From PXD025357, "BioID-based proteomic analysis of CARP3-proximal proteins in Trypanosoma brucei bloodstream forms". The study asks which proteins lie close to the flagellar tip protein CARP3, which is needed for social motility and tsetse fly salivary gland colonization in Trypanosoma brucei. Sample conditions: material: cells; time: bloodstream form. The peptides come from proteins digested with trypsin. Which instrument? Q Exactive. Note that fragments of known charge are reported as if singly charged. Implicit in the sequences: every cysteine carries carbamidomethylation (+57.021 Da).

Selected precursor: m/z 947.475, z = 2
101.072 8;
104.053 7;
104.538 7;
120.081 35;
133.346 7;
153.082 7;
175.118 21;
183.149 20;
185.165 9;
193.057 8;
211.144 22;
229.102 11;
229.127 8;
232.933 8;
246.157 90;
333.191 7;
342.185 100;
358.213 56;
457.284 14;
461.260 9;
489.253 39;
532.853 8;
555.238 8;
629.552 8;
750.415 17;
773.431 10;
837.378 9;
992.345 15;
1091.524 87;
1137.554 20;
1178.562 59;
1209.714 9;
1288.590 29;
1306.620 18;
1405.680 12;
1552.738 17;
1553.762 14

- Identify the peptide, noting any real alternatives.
  1. MPIFVQSPEDYILDAR, high

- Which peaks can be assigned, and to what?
  101.072 Imm-Q, 104.053 Imm-M, 120.081 Imm-F, 175.118 y1, 183.149 internal PI-28, 211.144 internal PI, 229.102 b2, 229.127 y2-17, 246.157 y2, 342.185 b3, 358.213 internal PIF, 489.253 b4, 750.415 y6, 1091.524 y9, 1178.562 y10, 1306.620 y11, 1405.680 y12, 1552.738 y13

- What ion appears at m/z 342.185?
  m/z 342.185 = b3; the first 3 residues (MPI), charge 1+.

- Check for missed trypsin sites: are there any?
  No site was missed.

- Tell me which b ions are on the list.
  b2, b3 and b4.

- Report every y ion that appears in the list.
  y1, y2, y6, y9, y10, y11, y12 and y13.